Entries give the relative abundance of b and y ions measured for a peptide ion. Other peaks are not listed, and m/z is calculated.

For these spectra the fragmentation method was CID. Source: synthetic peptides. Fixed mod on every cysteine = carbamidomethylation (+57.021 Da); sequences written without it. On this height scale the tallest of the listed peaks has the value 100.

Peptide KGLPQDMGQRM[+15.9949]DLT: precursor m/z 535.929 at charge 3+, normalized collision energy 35
pico 186.124 intens. 1 (b2)
pico 233.150 intens. 1 (y2)
pico 262.663 intens. 1 (b5++)
pico 299.208 intens. 3 (b3)
pico 320.177 intens. 2 (b6++)
pico 326.160 intens. 1 (y5++)
pico 385.697 intens. 2 (b7++)
pico 390.189 intens. 2 (y6++)
pico 396.261 intens. 1 (b4)
pico 414.208 intens. 4 (b8++)
pico 478.237 intens. 5 (b9++)
pico 484.220 intens. 3 (y8++)
pico 495.212 intens. 6 (y4)
pico 524.319 intens. 79 (b5)
pico 541.734 intens. 1 (y9++)
pico 556.287 intens. 5 (b10++)
pico 605.763 intens. 2 (y10++)
pico 629.805 intens. 3 (b11++)
pico 639.346 intens. 18 (b6)
pico 651.313 intens. 4 (y5)
pico 654.290 intens. 7 (y11++)
pico 687.319 intens. 47 (b12++)
pico 739.342 intens. 6 (y13++)
pico 743.861 intens. 100 (b13++)
pico 770.387 intens. 3 (b7)
pico 779.372 intens. 1 (y6)
pico 827.408 intens. 2 (b8)
pico 836.393 intens. 3 (y7)
pico 955.467 intens. 1 (b9)
pico 967.434 intens. 1 (y8)
pico 1082.460 intens. 1 (y9)
pico 1111.568 intens. 1 (b10)

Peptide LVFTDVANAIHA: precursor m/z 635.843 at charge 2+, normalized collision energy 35
pico 213.160 intens. 16 (b2)
pico 227.114 intens. 11 (y2)
pico 340.198 intens. 6 (y3)
pico 348.195 intens. 1 (y7++)
pico 360.228 intens. 8 (b3)
pico 411.235 intens. 15 (y4)
pico 456.233 intens. 1 (y9++)
pico 461.276 intens. 9 (b4)
pico 525.278 intens. 30 (y5)
pico 529.767 intens. 76 (y10++)
pico 576.303 intens. 18 (b5)
pico 579.301 intens. 21 (y11++)
pico 591.319 intens. 16 (b11++)
pico 596.315 intens. 53 (y6)
pico 675.371 intens. 25 (b6)
pico 695.383 intens. 25 (y7)
pico 746.408 intens. 17 (b7)
pico 810.410 intens. 32 (y8)
pico 860.451 intens. 9 (b8)
pico 911.458 intens. 36 (y9)
pico 931.488 intens. 7 (b9)
pico 1044.572 intens. 13 (b10)
pico 1058.526 intens. 100 (y10)
pico 1157.595 intens. 1 (y11)

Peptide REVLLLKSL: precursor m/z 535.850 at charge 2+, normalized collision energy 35
pico 219.134 intens. 10 (y2)
pico 286.151 intens. 1 (b2)
pico 287.202 intens. 1 (y5++)
pico 306.197 intens. 1 (b5++)
pico 347.229 intens. 13 (y3)
pico 362.739 intens. 1 (b6++)
pico 385.219 intens. 2 (b3)
pico 393.278 intens. 1 (y7++)
pico 426.787 intens. 8 (b7++)
pico 457.800 intens. 1 (y8++)
pico 460.313 intens. 6 (y4)
pico 470.303 intens. 44 (b8++)
pico 498.303 intens. 12 (b4)
pico 573.397 intens. 2 (y5)
pico 611.388 intens. 28 (b5)
pico 686.481 intens. 1 (y6)
pico 724.472 intens. 100 (b6)
pico 785.549 intens. 1 (y7)
pico 852.567 intens. 32 (b7)
pico 914.592 intens. 1 (y8)
pico 939.599 intens. 1 (b8)

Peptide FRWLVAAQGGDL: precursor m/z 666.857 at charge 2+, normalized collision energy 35
pico 247.129 intens. 3 (y2)
pico 304.150 intens. 3 (y3)
pico 304.177 intens. 3 (b2)
pico 361.172 intens. 5 (y4)
pico 486.774 intens. 5 (b8++)
pico 489.230 intens. 15 (y5)
pico 490.256 intens. 4 (b3)
pico 543.796 intens. 36 (b10++)
pico 560.267 intens. 14 (y6)
pico 593.322 intens. 27 (y11++)
pico 601.309 intens. 100 (b11++)
pico 603.340 intens. 15 (b4)
pico 631.305 intens. 34 (y7)
pico 702.409 intens. 45 (b5)
pico 730.373 intens. 12 (y8)
pico 773.446 intens. 21 (b6)
pico 843.457 intens. 2 (y9)
pico 844.483 intens. 26 (b7)
pico 972.541 intens. 24 (b8)
pico 1029.536 intens. 8 (y10)
pico 1029.563 intens. 8 (b9)
pico 1086.584 intens. 9 (b10)
pico 1185.637 intens. 1 (y11)
pico 1201.611 intens. 3 (b11)

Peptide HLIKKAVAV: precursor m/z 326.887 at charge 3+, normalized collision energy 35
pico 118.086 intens. 26 (y1)
pico 126.079 intens. 1 (b2++)
pico 182.621 intens. 1 (b3++)
pico 189.123 intens. 11 (y2)
pico 244.166 intens. 1 (y5++)
pico 246.668 intens. 1 (b4++)
pico 251.150 intens. 35 (b2)
pico 288.192 intens. 11 (y3)
pico 310.716 intens. 3 (b5++)
pico 346.234 intens. 14 (b6++)
pico 359.229 intens. 1 (y4)
pico 364.234 intens. 8 (b3)
pico 395.769 intens. 52 (b7++)
pico 421.297 intens. 4 (y8++)
pico 431.287 intens. 100 (b8++)
pico 487.324 intens. 6 (y5)
pico 492.329 intens. 2 (b4)
pico 615.419 intens. 1 (y6)
pico 620.424 intens. 1 (b5)
pico 691.461 intens. 1 (b6)
pico 728.503 intens. 1 (y7)
pico 790.530 intens. 1 (b7)

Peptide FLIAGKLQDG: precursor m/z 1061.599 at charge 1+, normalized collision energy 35
pico 319.125 intens. 1 (y3)
pico 374.244 intens. 6 (b3)
pico 432.209 intens. 1 (y4)
pico 445.281 intens. 7 (b4)
pico 502.302 intens. 9 (b5)
pico 560.304 intens. 7 (y5)
pico 617.325 intens. 23 (y6)
pico 630.397 intens. 24 (b6)
pico 688.362 intens. 27 (y7)
pico 743.481 intens. 71 (b7)
pico 801.446 intens. 13 (y8)
pico 871.540 intens. 51 (b8)
pico 914.531 intens. 1 (y9)
pico 986.567 intens. 100 (b9)

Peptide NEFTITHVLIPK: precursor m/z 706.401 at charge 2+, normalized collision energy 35
pico 244.093 intens. 35 (b2)
pico 244.166 intens. 35 (y2)
pico 357.250 intens. 15 (y3)
pico 391.161 intens. 8 (b3)
pico 404.258 intens. 1 (y7++)
pico 460.800 intens. 1 (y8++)
pico 470.334 intens. 4 (y4)
pico 471.738 intens. 1 (b8++)
pico 492.209 intens. 3 (b4)
pico 511.324 intens. 1 (y9++)
pico 569.402 intens. 7 (y5)
pico 584.822 intens. 25 (b10++)
pico 584.858 intens. 25 (y10++)
pico 605.293 intens. 1 (b5)
pico 649.379 intens. 3 (y11++)
pico 706.341 intens. 1 (b6)
pico 706.461 intens. 1 (y6)
pico 807.509 intens. 27 (y7)
pico 843.400 intens. 5 (b7)
pico 920.593 intens. 15 (y8)
pico 942.468 intens. 9 (b8)
pico 1021.640 intens. 19 (y9)
pico 1055.552 intens. 23 (b9)
pico 1168.636 intens. 100 (b10)
pico 1168.709 intens. 100 (y10)
pico 1265.689 intens. 1 (b11)

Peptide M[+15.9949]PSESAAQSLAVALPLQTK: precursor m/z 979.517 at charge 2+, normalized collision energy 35
pico 332.127 intens. 1 (b3)
pico 376.219 intens. 2 (y3)
pico 461.170 intens. 3 (b4)
pico 489.303 intens. 2 (y4)
pico 527.337 intens. 1 (y10++)
pico 548.202 intens. 2 (b5)
pico 586.356 intens. 100 (y5)
pico 619.239 intens. 4 (b6)
pico 670.401 intens. 1 (y13++)
pico 690.276 intens. 5 (b7)
pico 699.440 intens. 45 (y6)
pico 749.435 intens. 1 (y15++)
pico 770.477 intens. 64 (y7)
pico 813.957 intens. 2 (y16++)
pico 818.335 intens. 10 (b8)
pico 857.473 intens. 7 (y17++)
pico 869.545 intens. 29 (y8)
pico 905.367 intens. 7 (b9)
pico 905.999 intens. 6 (y18++)
pico 940.583 intens. 37 (y9)
pico 1018.451 intens. 7 (b10)
pico 1053.667 intens. 15 (y10)
pico 1089.488 intens. 13 (b11)
pico 1140.699 intens. 31 (y11)
pico 1188.557 intens. 30 (b12)
pico 1259.594 intens. 26 (b13)
pico 1268.757 intens. 19 (y12)
pico 1339.794 intens. 19 (y13)
pico 1372.678 intens. 47 (b14)
pico 1410.832 intens. 6 (y14)
pico 1469.730 intens. 1 (b15)
pico 1497.864 intens. 9 (y15)
pico 1582.815 intens. 2 (b16)
pico 1626.906 intens. 4 (y16)
pico 1710.873 intens. 2 (b17)
pico 1713.938 intens. 2 (y17)
pico 1810.991 intens. 1 (y18)
pico 1811.921 intens. 2 (b18)

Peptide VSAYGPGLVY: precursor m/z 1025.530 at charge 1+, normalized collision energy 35
pico 394.234 intens. 1 (y3)
pico 421.208 intens. 1 (b4)
pico 451.255 intens. 1 (y4)
pico 478.230 intens. 1 (b5)
pico 548.308 intens. 39 (y5)
pico 575.282 intens. 1 (b6)
pico 605.329 intens. 48 (y6)
pico 632.304 intens. 2 (b7)
pico 745.388 intens. 53 (b8)
pico 768.393 intens. 34 (y7)
pico 839.430 intens. 12 (y8)
pico 844.456 intens. 100 (b9)
pico 926.462 intens. 1 (y9)

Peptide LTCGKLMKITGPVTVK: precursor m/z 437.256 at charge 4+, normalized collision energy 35
pico 147.113 intens. 2 (y1)
pico 174.118 intens. 1 (y3++)
pico 215.139 intens. 7 (b2)
pico 246.181 intens. 1 (y2)
pico 272.179 intens. 4 (y5++)
pico 280.647 intens. 1 (b5++)
pico 311.507 intens. 1 (b8+++)
pico 314.871 intens. 1 (y9+++)
pico 337.189 intens. 1 (b6++)
pico 347.229 intens. 8 (y3)
pico 349.201 intens. 2 (b9+++)
pico 351.213 intens. 2 (y7++)
pico 358.551 intens. 1 (y10+++)
pico 375.170 intens. 1 (b3)
pico 396.246 intens. 5 (y11+++)
pico 402.709 intens. 2 (b7++)
pico 407.755 intens. 4 (y8++)
pico 432.191 intens. 1 (b4)
pico 434.242 intens. 1 (b12+++)
pico 446.297 intens. 3 (y4)
pico 457.951 intens. 9 (y13+++)
pico 466.756 intens. 6 (b8++)
pico 467.265 intens. 6 (b13+++)
pico 471.803 intens. 3 (y9++)
pico 500.947 intens. 2 (b14+++)
pico 511.295 intens. 100 (y14+++)
pico 523.298 intens. 1 (b9++)
pico 537.323 intens. 4 (y10++)
pico 543.350 intens. 6 (y5)
pico 560.286 intens. 2 (b5)
pico 573.822 intens. 1 (b10++)
pico 593.865 intens. 3 (y11++)
pico 600.372 intens. 6 (y6)
pico 602.333 intens. 9 (b11++)
pico 650.859 intens. 1 (b12++)
pico 657.913 intens. 1 (y12++)
pico 673.370 intens. 1 (b6)
pico 686.423 intens. 4 (y13++)
pico 700.394 intens. 2 (b13++)
pico 701.419 intens. 9 (y7)
pico 750.917 intens. 2 (b14++)
pico 766.439 intens. 1 (y14++)
pico 800.452 intens. 1 (b15++)
pico 804.411 intens. 1 (b7)
pico 814.503 intens. 2 (y8)
pico 932.506 intens. 1 (b8)
pico 942.598 intens. 1 (y9)
pico 1045.590 intens. 1 (b9)
pico 1146.637 intens. 1 (b10)
pico 1186.723 intens. 1 (y11)

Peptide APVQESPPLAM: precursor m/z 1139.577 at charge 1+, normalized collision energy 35
pico 334.180 intens. 1 (y3)
pico 396.224 intens. 1 (b4)
pico 431.232 intens. 4 (y4)
pico 525.267 intens. 8 (b5)
pico 528.285 intens. 100 (y5)
pico 612.299 intens. 8 (b6)
pico 615.317 intens. 11 (y6)
pico 709.352 intens. 5 (b7)
pico 744.360 intens. 2 (y7)
pico 806.404 intens. 2 (b8)
pico 872.418 intens. 6 (y8)
pico 919.488 intens. 33 (b9)
pico 971.487 intens. 1 (y9)
pico 990.525 intens. 87 (b10)
pico 1068.539 intens. 2 (y10)

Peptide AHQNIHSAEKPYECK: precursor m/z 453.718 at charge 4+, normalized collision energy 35
pico 147.113 intens. 1 (y1)
pico 154.075 intens. 1 (y2++)
pico 169.085 intens. 1 (b3++)
pico 209.103 intens. 30 (b2)
pico 218.597 intens. 1 (y3++)
pico 226.106 intens. 2 (b4++)
pico 234.454 intens. 1 (b6+++)
pico 263.465 intens. 1 (b7+++)
pico 275.471 intens. 1 (y6+++)
pico 282.648 intens. 1 (b5++)
pico 307.143 intens. 15 (y2)
pico 318.485 intens. 1 (y7+++)
pico 330.158 intens. 1 (b9+++)
pico 337.162 intens. 14 (b3)
pico 342.164 intens. 1 (y8+++)
pico 348.655 intens. 29 (y5++)
pico 351.178 intens. 14 (b6++)
pico 394.694 intens. 6 (b7++)
pico 405.207 intens. 6 (b11+++)
pico 412.702 intens. 5 (y6++)
pico 430.212 intens. 9 (b8++)
pico 436.186 intens. 100 (y3)
pico 451.205 intens. 1 (b4)
pico 454.555 intens. 1 (y11+++)
pico 459.562 intens. 1 (b12+++)
pico 477.223 intens. 5 (y7++)
pico 494.733 intens. 11 (b9++)
pico 512.742 intens. 9 (y8++)
pico 556.258 intens. 71 (y9++)
pico 558.781 intens. 12 (b10++)
pico 564.289 intens. 15 (b5)
pico 599.249 intens. 8 (y4)
pico 607.307 intens. 2 (b11++)
pico 624.788 intens. 14 (y10++)
pico 681.330 intens. 2 (y11++)
pico 688.839 intens. 1 (b12++)
pico 696.302 intens. 18 (y5)
pico 701.348 intens. 1 (b6)
pico 738.351 intens. 3 (y12++)
pico 753.360 intens. 1 (b13++)
pico 788.380 intens. 1 (b7)
pico 824.397 intens. 2 (y6)
pico 833.376 intens. 1 (b14++)
pico 859.417 intens. 1 (b8)
pico 870.910 intens. 1 (y14++)
pico 953.440 intens. 1 (y7)
pico 988.460 intens. 2 (b9)
pico 1024.477 intens. 1 (y8)
pico 1111.509 intens. 1 (y9)

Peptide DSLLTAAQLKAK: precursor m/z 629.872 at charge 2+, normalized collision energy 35
pico 203.066 intens. 2 (b2)
pico 218.150 intens. 6 (y2)
pico 316.150 intens. 19 (b3)
pico 329.716 intens. 1 (y6++)
pico 346.245 intens. 5 (y3)
pico 365.235 intens. 1 (y7++)
pico 415.758 intens. 5 (y8++)
pico 429.234 intens. 8 (b4)
pico 459.329 intens. 8 (y4)
pico 472.300 intens. 20 (y9++)
pico 521.301 intens. 1 (b10++)
pico 528.842 intens. 17 (y10++)
pico 530.282 intens. 7 (b5)
pico 556.819 intens. 1 (b11++)
pico 572.358 intens. 26 (y11++)
pico 587.388 intens. 11 (y5)
pico 601.319 intens. 4 (b6)
pico 658.425 intens. 34 (y6)
pico 672.356 intens. 4 (b7)
pico 729.462 intens. 46 (y7)
pico 800.415 intens. 3 (b8)
pico 830.509 intens. 100 (y8)
pico 913.499 intens. 8 (b9)
pico 943.594 intens. 27 (y9)
pico 1041.594 intens. 1 (b10)
pico 1056.678 intens. 2 (y10)
pico 1112.631 intens. 9 (b11)
pico 1143.710 intens. 1 (y11)

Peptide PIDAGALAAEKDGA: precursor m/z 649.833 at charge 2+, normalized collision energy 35
pico 211.144 intens. 10 (b2)
pico 262.103 intens. 3 (y3)
pico 326.171 intens. 52 (b3)
pico 331.161 intens. 1 (y7++)
pico 390.198 intens. 33 (y4)
pico 397.208 intens. 23 (b4)
pico 423.222 intens. 1 (y9++)
pico 454.230 intens. 9 (b5)
pico 487.251 intens. 1 (y11++)
pico 519.241 intens. 40 (y5)
pico 519.285 intens. 40 (b11++)
pico 525.267 intens. 34 (b6)
pico 544.765 intens. 1 (y12++)
pico 576.798 intens. 100 (b12++)
pico 590.278 intens. 81 (y6)
pico 601.307 intens. 1 (y13++)
pico 605.309 intens. 32 (b13++)
pico 638.351 intens. 33 (b7)
pico 661.315 intens. 74 (y7)
pico 709.388 intens. 36 (b8)
pico 774.399 intens. 71 (y8)
pico 780.425 intens. 22 (b9)
pico 845.436 intens. 25 (y9)
pico 902.458 intens. 58 (y10)
pico 909.468 intens. 28 (b10)
pico 973.495 intens. 32 (y11)
pico 1037.563 intens. 12 (b11)
pico 1088.522 intens. 90 (y12)
pico 1152.589 intens. 4 (b12)
pico 1201.606 intens. 6 (y13)
pico 1209.611 intens. 1 (b13)